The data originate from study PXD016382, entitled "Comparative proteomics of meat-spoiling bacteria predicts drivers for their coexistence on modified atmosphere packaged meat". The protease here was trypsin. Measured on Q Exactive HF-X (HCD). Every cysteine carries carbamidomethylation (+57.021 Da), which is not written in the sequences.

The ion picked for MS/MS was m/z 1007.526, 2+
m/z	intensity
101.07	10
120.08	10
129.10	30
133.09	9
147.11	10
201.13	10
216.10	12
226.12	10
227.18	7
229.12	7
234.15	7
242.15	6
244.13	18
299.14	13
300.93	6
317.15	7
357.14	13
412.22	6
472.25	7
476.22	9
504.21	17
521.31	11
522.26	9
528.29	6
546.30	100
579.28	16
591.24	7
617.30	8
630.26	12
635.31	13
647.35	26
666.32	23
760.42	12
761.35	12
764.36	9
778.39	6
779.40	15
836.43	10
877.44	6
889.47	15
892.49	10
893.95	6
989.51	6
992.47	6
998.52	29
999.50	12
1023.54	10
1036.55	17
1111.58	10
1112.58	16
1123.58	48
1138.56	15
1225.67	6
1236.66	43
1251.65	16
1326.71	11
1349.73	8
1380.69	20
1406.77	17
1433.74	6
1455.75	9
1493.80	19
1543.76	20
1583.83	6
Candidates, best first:
1) QSTGFSGIISFELTPGSSAK (0.99)
Molecular formula: C89H140N22O31
Calculated mass: 2013.0055 Da
Explained intensity: 55%
Cleavages seen: 12 of 19
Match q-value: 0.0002
Fragment assignments: 147.11 -> y(1)+, 546.30 -> y(6)+, 647.35 -> y(7)+, 760.42 -> y(8)+, 889.47 -> y(9)+, 1036.55 -> y(10)+, 1123.58 -> y(11)+, 1236.66 -> y(12)+, 1406.77 -> y(14)+, 1493.80 -> y(15)+, 216.10 -> b(2)+, 317.15 -> b(3)+, 778.39 -> b(8)+, 129.10 -> y(1)-H2O+, 201.13 -> y(2)-NH3+, 528.29 -> y(6)-H2O+, 299.14 -> b(3)-H2O+, 357.14 -> b(4)-NH3+, 504.21 -> b(5)-NH3+, 591.24 -> b(6)-NH3+, 761.35 -> b(8)-NH3+, 101.07 -> a(1)+, 998.52 -> precursor-H2O++, 227.18 -> internal II, 120.08 -> F immonium
Likely interfering peptide: DLDKYELDMLLSGPYDK (2+, m/z 1008.00): 229.12 -> b(2)+, 472.25 -> b(4)+, 579.28 -> y(5)+, 635.31 -> b(5)+, 666.32 -> y(6)+, 764.36 -> b(6)+, 779.40 -> y(7)+, 877.44 -> b(7)+, 892.49 -> y(8)+, 992.47 -> b(8)+, 1023.54 -> y(9)+, 1138.56 -> y(10)+, 1251.65 -> y(11)+, 1380.69 -> y(12)+, 1543.76 -> y(13)+